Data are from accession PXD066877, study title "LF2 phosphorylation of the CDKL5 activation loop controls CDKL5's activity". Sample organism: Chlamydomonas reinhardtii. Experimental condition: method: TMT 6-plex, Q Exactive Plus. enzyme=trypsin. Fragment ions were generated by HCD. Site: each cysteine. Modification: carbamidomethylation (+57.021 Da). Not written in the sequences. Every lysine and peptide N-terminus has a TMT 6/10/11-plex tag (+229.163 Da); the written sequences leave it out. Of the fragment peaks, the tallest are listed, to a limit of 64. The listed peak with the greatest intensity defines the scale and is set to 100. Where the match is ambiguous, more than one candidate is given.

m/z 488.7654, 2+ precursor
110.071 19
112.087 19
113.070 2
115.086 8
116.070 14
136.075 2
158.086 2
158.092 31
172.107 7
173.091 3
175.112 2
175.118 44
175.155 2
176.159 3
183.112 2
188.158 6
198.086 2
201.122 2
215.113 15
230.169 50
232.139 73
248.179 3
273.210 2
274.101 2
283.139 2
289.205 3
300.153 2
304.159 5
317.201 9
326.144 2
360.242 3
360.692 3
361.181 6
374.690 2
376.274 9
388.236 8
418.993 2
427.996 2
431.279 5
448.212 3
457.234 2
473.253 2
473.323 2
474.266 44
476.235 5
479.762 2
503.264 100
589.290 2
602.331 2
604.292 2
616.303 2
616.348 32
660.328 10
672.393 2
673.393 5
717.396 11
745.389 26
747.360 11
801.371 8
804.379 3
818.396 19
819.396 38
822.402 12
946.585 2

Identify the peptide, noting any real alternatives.
SADLEGR
Confidence in the match: near certain, 99%

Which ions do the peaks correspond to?
- immonium R-NH3, 112.087
- y1-NH3, 158.092
- y1, 175.118
- y2-NH3, 215.113
- cleaved tag, 230.169
- y2, 232.139
- a1, 289.205
- int ADL, 300.153
- b1, 317.201
- a2, 360.242
- y3, 361.181
- b2, 388.236
- y4-NH3, 457.234
- y4, 474.266
- p-H2O^2+, 479.762
- b3, 503.264
- y5, 589.290
- b4, 616.348
- y6, 660.328
- a5, 717.396
- b5, 745.389

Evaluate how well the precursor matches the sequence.
Since the calculated m/z is 488.7667, the error works out to -2.6 ppm.

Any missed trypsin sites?
None.

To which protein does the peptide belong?
Nicotinate-nucleotide pyrophosphorylase [carboxylating] (CHLRE_02g141200v5, A8J0N3), residues 201 to 207.